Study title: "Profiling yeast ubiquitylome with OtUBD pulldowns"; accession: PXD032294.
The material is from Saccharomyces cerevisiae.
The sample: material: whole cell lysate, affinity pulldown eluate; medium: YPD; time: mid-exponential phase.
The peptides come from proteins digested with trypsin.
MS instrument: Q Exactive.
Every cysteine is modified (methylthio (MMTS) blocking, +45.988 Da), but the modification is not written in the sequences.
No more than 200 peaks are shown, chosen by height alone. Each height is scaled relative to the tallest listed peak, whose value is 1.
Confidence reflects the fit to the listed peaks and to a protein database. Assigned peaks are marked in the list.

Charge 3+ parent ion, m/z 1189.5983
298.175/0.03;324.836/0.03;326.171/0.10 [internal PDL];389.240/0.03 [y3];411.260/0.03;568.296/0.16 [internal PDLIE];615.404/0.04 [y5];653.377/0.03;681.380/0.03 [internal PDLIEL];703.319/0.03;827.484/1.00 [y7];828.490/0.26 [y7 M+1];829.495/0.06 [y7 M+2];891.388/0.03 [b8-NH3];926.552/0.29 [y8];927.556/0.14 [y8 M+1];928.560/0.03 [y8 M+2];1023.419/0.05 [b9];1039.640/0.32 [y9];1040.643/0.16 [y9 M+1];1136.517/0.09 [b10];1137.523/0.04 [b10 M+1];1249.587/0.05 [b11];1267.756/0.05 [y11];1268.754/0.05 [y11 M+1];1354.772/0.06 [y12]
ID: SSLNDLDYDLIADTITNSSSSSDIIVPDLIELK, highly likely
Modified residues: none; Monoisotopic mass: 3565.7774 Da; Mass error: -1.2 ppm; Explained intensity: 95%; From protein: Nucleoporin NUP188 (NUP188, P52593); Protein's organism: Saccharomyces cerevisiae; Measured neutral mass: 3565.773 Da; Order not fixed by the main ion series: S1-D9, A12-S21, D23-I24, P27-D28, E31-K33